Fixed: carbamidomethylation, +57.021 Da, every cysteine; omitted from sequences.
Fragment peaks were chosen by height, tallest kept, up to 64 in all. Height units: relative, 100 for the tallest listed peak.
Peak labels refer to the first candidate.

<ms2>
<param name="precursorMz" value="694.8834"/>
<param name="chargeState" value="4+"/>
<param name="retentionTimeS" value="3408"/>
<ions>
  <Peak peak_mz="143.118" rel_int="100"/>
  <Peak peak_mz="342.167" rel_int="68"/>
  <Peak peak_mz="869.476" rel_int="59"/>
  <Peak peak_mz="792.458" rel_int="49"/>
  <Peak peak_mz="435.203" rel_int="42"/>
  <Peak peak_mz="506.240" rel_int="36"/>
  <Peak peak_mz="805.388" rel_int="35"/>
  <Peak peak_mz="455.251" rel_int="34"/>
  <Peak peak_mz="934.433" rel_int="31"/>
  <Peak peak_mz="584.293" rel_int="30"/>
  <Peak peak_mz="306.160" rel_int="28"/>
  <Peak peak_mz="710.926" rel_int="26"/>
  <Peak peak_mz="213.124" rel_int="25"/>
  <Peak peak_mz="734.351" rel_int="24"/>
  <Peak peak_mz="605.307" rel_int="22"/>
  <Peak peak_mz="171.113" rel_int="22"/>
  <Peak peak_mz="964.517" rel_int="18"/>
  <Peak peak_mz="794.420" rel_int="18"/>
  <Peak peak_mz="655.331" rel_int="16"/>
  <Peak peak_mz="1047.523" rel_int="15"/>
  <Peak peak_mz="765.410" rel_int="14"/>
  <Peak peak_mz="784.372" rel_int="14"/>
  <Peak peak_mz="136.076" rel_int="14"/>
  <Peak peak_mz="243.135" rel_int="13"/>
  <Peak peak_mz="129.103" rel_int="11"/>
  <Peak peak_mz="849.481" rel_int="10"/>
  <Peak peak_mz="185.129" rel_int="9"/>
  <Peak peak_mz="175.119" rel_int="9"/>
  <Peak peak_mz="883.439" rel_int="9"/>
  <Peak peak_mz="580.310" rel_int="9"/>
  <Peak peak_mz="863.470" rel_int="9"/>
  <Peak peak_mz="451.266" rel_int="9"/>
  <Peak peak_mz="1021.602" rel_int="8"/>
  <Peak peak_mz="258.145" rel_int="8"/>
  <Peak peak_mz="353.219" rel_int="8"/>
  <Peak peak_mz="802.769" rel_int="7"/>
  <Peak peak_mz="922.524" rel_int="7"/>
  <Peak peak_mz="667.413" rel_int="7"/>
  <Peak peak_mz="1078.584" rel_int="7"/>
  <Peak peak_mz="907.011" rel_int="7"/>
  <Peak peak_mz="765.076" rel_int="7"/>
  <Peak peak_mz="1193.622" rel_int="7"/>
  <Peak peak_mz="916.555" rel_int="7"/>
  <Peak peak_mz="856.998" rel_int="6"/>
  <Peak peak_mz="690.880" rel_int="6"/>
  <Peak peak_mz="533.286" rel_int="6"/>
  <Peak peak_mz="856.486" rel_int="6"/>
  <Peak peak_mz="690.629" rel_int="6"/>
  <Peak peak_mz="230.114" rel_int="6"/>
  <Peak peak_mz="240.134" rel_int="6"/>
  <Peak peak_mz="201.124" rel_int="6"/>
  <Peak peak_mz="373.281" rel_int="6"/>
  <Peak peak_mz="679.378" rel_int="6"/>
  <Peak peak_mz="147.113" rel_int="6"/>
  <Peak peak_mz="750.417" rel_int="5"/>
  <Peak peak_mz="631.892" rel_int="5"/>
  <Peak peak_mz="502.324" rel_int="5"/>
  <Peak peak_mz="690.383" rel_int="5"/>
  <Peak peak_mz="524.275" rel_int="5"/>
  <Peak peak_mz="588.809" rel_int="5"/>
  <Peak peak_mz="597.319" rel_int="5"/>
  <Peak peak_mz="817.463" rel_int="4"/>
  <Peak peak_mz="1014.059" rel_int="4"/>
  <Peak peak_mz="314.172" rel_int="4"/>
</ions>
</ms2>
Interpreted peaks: 147.113 y1, 373.281 y3, 502.324 y4, 922.524 y7, 1021.602 y8, 631.892 y10(2+), 667.413 y11(2+), 710.926 y12(2+), 792.458 y13(2+), 856.486 y14(2+), 907.011 y15(2+), 1014.059 y17(2+), 1078.584 y18(2+), 765.076 y19(3+), 802.769 y20(3+), 869.476 y22(3+), 171.113 b2, 258.145 b3, 750.417 b7, 849.481 b8, 964.517 b9, 533.286 b10(2+), 1193.622 b11, 597.319 b11(2+), 129.103 y1-H2O, 240.134 b3-H2O, 353.219 b4-H2O, 524.275 b10-H2O(2+), 143.118 a2, 690.383 prec-H2O(4+), 690.629 prec-NH3(4+), 185.129 AL internal, 201.124 IS internal, 230.114 TQ internal, 243.135 EL internal, 451.266 SLLH internal, 136.076 imm Y, 690.880 prec-NH3(4+) iso1, 765.410 y19(3+) iso1
Putative IDs:
- GISLLHEVDTQYSALKVKYEELLK	almost certain
Mods: none
Chemical formula: C127H206N30O39
Error: -0.5 ppm
Explained intensity: 50%
Source protein: Cerebellar degeneration-related protein 2 (CDR2, Q01850)
Position in protein: 342-365
Protein's organism: Homo sapiens
Neutral mass: 2775.504 Da
Order not shown by the fragments: G1-I2, L15-K16, K18-E20

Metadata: organism=Homo sapiens. The proteins were cleaved with trypsin. Method used for fragmentation: HCD.